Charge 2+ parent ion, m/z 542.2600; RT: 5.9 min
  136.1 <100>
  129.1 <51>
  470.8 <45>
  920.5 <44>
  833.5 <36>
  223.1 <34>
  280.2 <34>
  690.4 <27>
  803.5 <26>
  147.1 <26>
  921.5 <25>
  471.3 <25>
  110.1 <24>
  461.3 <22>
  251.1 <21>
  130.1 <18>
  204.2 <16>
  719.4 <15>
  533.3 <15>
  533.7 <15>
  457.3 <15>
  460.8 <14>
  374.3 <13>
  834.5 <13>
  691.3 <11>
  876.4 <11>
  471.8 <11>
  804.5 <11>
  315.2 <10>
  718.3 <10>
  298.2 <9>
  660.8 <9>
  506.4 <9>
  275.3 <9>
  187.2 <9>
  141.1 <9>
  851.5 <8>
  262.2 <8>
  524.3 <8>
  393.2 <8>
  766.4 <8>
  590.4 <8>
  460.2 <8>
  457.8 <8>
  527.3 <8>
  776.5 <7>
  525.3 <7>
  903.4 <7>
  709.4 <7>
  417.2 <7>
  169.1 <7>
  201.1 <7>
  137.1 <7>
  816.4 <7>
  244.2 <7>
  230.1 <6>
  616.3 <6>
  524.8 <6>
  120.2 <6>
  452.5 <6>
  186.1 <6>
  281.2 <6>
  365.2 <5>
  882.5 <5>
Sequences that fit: {"YSNEEWKK": "confident"}
Molecular formula: C49H70N12O16
Precursor error: +2.0 ppm
Matched intensity: 36%
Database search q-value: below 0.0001
Protein match: Inositol monophosphatase (Nmar_0024, A9A515)
Position in protein: 141-148
Species: Nitrosopumilus maritimus
Observed mass: 1082.505 Da
Ions assigned:
129.1  y1-H2O
147.1  y1
223.1  a2
251.1  b2
275.3  y2
365.2  b3
417.2  y6 2+
460.8  y7 2+
461.3  y3
533.3  prec-H2O 2+
590.4  y4
719.4  y5
816.4  y6-NH3
833.5  y6
834.5  y6 isotope
903.4  y7-NH3
920.5  y7
921.5  y7 isotope

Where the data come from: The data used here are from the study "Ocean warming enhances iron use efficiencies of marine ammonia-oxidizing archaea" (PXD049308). Sampled organism(s): Nitrosopumilus maritimus SCM1. The sample: strain: SCM1; material: whole cells; medium: trace metal clean medium with 1 mM ammonia. Peptides were produced with trypsin as the protease. The instrument was Orbitrap Fusion. The fragment scans are low resolution (about ±0.5 m/z).